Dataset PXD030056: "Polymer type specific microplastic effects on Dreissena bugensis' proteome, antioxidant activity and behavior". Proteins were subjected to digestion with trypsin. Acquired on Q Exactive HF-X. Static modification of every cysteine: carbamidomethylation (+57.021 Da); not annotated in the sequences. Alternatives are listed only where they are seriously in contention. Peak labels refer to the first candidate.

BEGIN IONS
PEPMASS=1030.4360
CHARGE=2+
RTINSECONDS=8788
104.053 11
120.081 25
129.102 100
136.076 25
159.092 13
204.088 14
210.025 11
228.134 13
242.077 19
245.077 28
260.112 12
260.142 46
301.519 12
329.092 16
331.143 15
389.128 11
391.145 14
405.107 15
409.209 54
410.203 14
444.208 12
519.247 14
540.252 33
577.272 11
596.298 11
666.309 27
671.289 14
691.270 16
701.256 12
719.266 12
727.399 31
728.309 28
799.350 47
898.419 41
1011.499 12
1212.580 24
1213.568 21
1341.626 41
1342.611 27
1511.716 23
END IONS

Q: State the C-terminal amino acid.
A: Aspartate [D].

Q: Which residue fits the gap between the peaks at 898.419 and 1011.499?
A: The separation is 113.080, consistent with leucine or isoleucine (L/I) at residue mass 113.084.

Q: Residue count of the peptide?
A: The peptide is 19 residues long.

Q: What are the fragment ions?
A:
| m/z | ion |
|---|---|
| 409.209 | y3 |
| 540.252 | y4 |
| 671.289 | y5 |
| 728.309 | y6 |
| 799.350 | y7 |
| 898.419 | y8 |
| 1011.499 | y9 |
| 1212.580 | y11 |
| 1341.626 | y12 |
| 1511.716 | y14 |
| 389.128 | b4 |
| 719.266 | b7 |
| 242.077 | b3-H2O |
| 701.256 | b7-H2O |
| 691.270 | a7 |
| 228.134 | internal NI |
| 245.077 | internal DE |
| 260.142 | internal MK |
| 331.143 | internal CGI |
| 391.145 | internal AGMM |
| 405.107 | internal DEC |
| 444.208 | internal IESN |
| 104.053 | immonium M |
| 120.081 | immonium F |

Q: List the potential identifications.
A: GSDECGIESNIVAGMMKFD
Certainty: almost certain
Alternative assignments: n/a